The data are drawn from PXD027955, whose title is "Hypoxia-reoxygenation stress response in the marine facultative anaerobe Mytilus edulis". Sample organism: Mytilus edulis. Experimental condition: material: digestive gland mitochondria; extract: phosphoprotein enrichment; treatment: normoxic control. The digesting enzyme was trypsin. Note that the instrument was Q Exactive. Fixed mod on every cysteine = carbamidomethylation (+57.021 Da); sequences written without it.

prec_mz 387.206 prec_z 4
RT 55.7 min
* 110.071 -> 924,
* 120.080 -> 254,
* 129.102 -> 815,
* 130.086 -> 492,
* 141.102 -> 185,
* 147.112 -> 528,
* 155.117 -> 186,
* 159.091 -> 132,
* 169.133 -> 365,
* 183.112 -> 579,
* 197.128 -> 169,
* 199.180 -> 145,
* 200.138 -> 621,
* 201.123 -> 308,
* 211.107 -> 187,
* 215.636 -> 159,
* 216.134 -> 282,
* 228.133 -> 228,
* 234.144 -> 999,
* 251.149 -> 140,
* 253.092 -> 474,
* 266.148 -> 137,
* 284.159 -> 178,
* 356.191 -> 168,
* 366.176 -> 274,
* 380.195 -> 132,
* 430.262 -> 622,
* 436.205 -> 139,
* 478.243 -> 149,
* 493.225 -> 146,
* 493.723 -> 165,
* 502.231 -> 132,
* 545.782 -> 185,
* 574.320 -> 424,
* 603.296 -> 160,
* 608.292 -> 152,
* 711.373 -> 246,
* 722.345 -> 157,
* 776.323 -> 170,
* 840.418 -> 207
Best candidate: LNLDHLEHGSPVSK
P(correct): 0.99
Chemical formula: C67H108N20O22
Theoretical neutral mass: 1544.7947 Da
Bonds covered: 10 of 13
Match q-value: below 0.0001
Protein match: Vacuolar protein sorting-associated protein 35 (MEDL_10912, A0A8S3QNE7)
Taxon: Mytilus edulis
Fragment assignments: 147.112: y1 +K; 234.144: y2 +S; 430.262: y4 +PV; 215.636: y4(2+); 574.320: y6 +GS; 711.373: y7 +H; 356.191: y7(2+); 840.418: y8 +E; 545.782: y10(2+) +HL; 603.296: y11(2+) +D; 478.243: y13(3+) +NL; 228.133: b2 +LN; 129.102: y1-H2O; 130.086: y1-NH3; 216.134: y2-H2O; 211.107: b2-NH3; 200.138: a2; 169.133: internal-PV-CO; 197.128: internal-PV; 251.149: internal-HL; 253.092: internal-DH; 266.148: internal-SPV-H2O; 284.159: internal-SPV; 366.176: internal-LDH; 110.071: imm(H)